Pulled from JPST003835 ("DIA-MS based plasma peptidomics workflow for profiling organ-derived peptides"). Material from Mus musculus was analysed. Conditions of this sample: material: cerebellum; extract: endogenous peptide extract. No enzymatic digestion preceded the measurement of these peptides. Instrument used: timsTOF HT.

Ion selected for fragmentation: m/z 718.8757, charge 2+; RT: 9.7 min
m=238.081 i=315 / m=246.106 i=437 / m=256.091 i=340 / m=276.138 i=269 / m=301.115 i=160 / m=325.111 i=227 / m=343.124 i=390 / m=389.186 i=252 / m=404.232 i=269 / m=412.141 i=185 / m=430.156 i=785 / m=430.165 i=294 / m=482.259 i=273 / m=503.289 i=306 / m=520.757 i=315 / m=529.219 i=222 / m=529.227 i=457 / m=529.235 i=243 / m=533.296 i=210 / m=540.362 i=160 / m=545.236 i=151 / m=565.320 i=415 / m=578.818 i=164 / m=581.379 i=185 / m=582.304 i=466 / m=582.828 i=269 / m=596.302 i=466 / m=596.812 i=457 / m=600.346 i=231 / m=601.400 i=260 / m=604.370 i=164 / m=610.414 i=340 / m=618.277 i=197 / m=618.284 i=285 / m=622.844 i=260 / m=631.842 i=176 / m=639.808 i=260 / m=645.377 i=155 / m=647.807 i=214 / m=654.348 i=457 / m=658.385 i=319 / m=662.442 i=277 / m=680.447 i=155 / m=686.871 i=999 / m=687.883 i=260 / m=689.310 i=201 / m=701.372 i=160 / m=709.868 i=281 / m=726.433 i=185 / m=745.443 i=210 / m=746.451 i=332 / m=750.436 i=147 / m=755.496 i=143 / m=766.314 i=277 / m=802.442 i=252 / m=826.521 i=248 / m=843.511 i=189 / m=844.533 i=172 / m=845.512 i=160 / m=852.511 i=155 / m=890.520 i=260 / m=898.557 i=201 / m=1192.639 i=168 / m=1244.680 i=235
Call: [Acetyl]-SGSSSVAAM[Oxidation]KKVVQ, very likely
Modifications: acetylation on the N-terminus and oxidation on M9
Molecular formula: C59H105N17O22S
Error: +1.9 ppm
Bonds covered: 6 of 13
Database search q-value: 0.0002
Protein's organism: Mus musculus
Measured neutral mass: 1435.737 Da
Matched peaks: a3 246.106, b3-H2O 256.091, b4-H2O 343.124, internal-VAAM[Oxidation] 389.186, internal-M[Oxidation]KK 404.232, b5-H2O 430.156, b6-H2O 529.227, b12(2+) 596.302, y5 601.400, b7 618.277, y13(2+) 654.348, prec-CH4SO(2+) 686.871, b8 689.310, prec-H2O(2+) 709.868, y7-NH3 802.442, y8 890.520